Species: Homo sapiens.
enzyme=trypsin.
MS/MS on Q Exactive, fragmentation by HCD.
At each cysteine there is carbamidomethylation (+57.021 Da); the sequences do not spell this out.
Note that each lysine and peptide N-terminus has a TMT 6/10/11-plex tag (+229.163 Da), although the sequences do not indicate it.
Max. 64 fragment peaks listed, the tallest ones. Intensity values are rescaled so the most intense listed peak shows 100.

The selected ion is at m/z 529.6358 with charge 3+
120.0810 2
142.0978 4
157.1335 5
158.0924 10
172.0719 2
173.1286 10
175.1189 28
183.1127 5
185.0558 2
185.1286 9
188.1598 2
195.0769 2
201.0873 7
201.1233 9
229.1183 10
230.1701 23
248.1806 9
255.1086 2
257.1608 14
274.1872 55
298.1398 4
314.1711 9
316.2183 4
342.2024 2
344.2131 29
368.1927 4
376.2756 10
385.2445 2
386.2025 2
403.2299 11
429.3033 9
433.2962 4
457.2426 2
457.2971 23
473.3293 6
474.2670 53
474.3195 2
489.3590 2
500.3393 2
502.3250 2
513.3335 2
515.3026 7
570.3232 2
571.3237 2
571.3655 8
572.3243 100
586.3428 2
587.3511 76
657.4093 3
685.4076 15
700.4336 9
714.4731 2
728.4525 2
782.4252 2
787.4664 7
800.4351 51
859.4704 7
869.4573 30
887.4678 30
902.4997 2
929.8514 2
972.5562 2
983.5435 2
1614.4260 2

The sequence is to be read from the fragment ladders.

Precursor m/z 529.6358 at 3+ works out to 1585.886 Da neutral mass.

Starting from water plus a proton (19.018), the y series reads from the C-terminus:
y1 175.1189: +156.1011 = R
y2 274.1872: +99.0683 = V
y3 403.2299: +129.0427 = E
y4 474.2670: +71.0371 = A
y5 587.3511: +113.0841 = L/I
y6 700.4336: +113.0825 = L/I
y7 787.4664: +87.0328 = S
y8 902.4997: +115.0333 = D
Delta (MH+ - last y): 684.39 = a stretch of undetermined residues

b-ion ladder, read starting at the N-terminus, from a single proton (1.007):
b1 344.2131: +343.2058 = N with the terminal +229.16
b2 457.2971: +113.0840 = L/I
b3 572.3243: +115.0272 = D
b4 685.4076: +113.0833 = L/I
b5 800.4351: +115.0275 = D
b6 887.4678: +87.0327 = S

Spectrum assigned to NLDLDSIIAEVR (calc. 1585.888 Da). Caveat: nothing in these steps tells L from I.

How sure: very strong, 99%
Identified fragments: y1 (175.1189), y2 (274.1872), y3 (403.2299), y4 (474.2670), y5 (587.3511), y6 (700.4336), y7 (787.4664), y8 (902.4997), b1 (344.2131), b2 (457.2971), b3 (572.3243), b4 (685.4076), b5 (800.4351), b6 (887.4678), y1-NH3 (158.0924), y2-NH3 (257.1608), y3-NH3 (386.2025), y4-NH3 (457.2426), y5-NH3 (570.3232), b5-H2O (782.4252), b6-H2O (869.4573), a1 (316.2183), a2 (429.3033), a4 (657.4093), a6 (859.4704), int(IA-CO) (157.1335), int(SI-CO) (173.1286), int(SI-H2O) (183.1127), int(IA) (185.1286), int(AE) (201.0873), int(SI) (201.1233), int(LD) (229.1183), int(IAE) (314.1711), int(LDL) (342.2024), int(SIIA) (385.2445), intact tag (230.1701)